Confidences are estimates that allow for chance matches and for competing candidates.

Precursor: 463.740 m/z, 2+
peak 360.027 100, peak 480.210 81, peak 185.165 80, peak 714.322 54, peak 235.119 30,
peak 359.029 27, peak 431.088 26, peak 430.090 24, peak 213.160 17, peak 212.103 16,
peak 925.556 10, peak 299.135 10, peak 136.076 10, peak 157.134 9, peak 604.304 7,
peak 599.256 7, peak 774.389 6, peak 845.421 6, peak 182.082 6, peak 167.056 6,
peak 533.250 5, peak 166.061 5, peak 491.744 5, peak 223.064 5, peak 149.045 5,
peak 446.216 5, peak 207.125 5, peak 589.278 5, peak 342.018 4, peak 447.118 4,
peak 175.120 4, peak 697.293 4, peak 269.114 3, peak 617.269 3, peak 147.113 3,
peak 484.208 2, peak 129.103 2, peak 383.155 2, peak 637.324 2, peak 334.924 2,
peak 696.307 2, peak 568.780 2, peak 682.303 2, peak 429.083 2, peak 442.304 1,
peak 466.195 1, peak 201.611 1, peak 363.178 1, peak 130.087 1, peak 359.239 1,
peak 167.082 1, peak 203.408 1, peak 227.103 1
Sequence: LVPHPNSY
ID confidence: 0.99
Elemental formula: C43H63N11O12
Monoisotopic mass: 925.4658 Da
Cleavages seen: 6 of 7
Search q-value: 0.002
Source protein: 40S ribosomal protein S27 (LOC118278112, Q962Q3)
Species: Spodoptera frugiperda
Neutral mass: 925.465 Da
Peptide ends: one end was not made by the enzyme
Order taken from the database: L1-V2
Assignments:
- 136.076: Imm-Y
- 182.082: y1
- 185.165: a2
- 207.125: int PH-28
- 212.103: int PN
- 213.160: b2
- 235.119: int PH
- 269.114: y2
- 299.135: int PNS
- 383.155: y3
- 446.216: int PHPN
- 480.210: y4
- 533.250: int PHPNS
- 599.256: y5-18
- 617.269: y5
- 696.307: y6-18
- 697.293: y6-17
- 714.322: y6

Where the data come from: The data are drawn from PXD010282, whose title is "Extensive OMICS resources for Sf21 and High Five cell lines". Species listed for the study: Spodoptera frugiperda and Trichoplusia ni. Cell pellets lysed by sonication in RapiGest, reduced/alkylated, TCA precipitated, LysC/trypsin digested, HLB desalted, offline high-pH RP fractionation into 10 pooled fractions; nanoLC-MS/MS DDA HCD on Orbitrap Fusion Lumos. Experimental condition: strain: High Five; material: cells; extract: tryptic peptides, high pH reversed-phase prefractionated; method: MaxQuant Andromeda peak list, HCD FTMS. Peptides were produced with trypsin as the protease. The peak lists were processed by MaxQuant, which moves fragments of known charge to their 1+ m/z.